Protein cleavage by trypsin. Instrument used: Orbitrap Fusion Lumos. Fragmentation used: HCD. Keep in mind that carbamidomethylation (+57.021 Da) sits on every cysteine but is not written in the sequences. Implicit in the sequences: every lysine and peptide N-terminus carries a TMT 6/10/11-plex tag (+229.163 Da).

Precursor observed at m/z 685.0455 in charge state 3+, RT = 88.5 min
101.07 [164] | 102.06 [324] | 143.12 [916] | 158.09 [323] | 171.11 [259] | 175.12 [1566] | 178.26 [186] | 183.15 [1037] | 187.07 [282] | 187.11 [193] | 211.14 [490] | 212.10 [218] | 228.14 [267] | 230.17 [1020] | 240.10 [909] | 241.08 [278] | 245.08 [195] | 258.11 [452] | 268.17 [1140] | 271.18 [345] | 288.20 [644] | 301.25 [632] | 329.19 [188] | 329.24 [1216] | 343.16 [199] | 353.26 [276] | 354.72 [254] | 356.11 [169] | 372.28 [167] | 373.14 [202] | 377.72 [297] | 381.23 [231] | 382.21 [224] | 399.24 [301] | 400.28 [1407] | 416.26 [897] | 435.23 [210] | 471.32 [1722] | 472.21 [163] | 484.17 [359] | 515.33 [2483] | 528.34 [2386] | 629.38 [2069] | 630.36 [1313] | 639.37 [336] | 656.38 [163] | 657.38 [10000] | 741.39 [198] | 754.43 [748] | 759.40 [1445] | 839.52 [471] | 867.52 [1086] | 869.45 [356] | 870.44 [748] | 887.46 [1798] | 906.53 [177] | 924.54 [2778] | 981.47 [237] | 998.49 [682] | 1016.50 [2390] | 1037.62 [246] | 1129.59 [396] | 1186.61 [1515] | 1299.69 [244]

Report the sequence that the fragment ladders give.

Precursor neutral mass is 2052.115 Da (m/z 685.0455, charge state 3+).

The y-ion series, read from the C-terminus, with a start of 19.018 (water plus a proton):
y1 175.12: +156.10 = R
y2 288.20: +113.08 = L/I
y3 416.26: +128.06 = Q
y4 515.33: +99.07 = V
y5 630.36: +115.03 = D
y6 759.40: +129.04 = E
y7 887.46: +128.06 = Q
y8 1016.50: +129.04 = E
y9 1129.59: +113.09 = L/I
y10 1186.61: +57.02 = G
y11 1299.69: +113.08 = L/I
The whole peptide (MH+) lies 753.43 above the last y ion, matching a gap, left open

Reading the b ions from the N-terminus, with a proton (1.007) as the start:
b1 329.24: +328.23 = V with the terminal +229.16
b2 400.28: +71.04 = A
b3 471.32: +71.04 = A
b4 528.34: +57.02 = G
b5 657.38: +129.04 = E
b6 754.43: +97.05 = P
b7 867.52: +113.09 = L/I
b8 924.54: +57.02 = G
b9 1037.62: +113.08 = L/I

The peptide that matches is VAAGEPLGIEQEDVQIR, with a calculated mass of 2052.105 Da. Note that the steps do not separate L from I.

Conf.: almost certain, 99%
Peak labels: 657.38 b5, 924.54 b8, 515.33 y4, 1016.50 y8, 528.34 b4, 629.38 a5, 887.46 y7, 471.32 b3, 175.12 y1, 1186.61 y10, 759.40 y6, 400.28 b2, 630.36 y5, 329.24 b1, 268.17 int. PLG, 867.52 b7, 183.15 int. PL-CO, 230.17 tag ion, 143.12 int. LG-CO, 240.10 int. EQ-H2O, 416.26 y3, 870.44 y7-NH3, 754.43 b6, 998.49 y8-H2O, 288.20 y2, 301.25 a1, 211.14 int. PL, 839.52 a7, 258.11 int. EQ, 1129.59 y9, 869.45 y7-H2O, 271.18 y2-NH3, 639.37 b5-H2O, 102.06 E immonium, 158.09 y1-NH3, 399.24 y3-NH3, 187.07 int. GE, 228.14 int. VQ, 171.11 int. LG, 1037.62 b9, 1299.69 y11, 435.23 y7-H2O^2, 373.14 int. QED, 343.16 int. DVQ, 741.39 y6-H2O, 245.08 int. ED, 906.53 b8-H2O, 372.28 a2, 101.07 Q immonium, 472.21 int. QEDV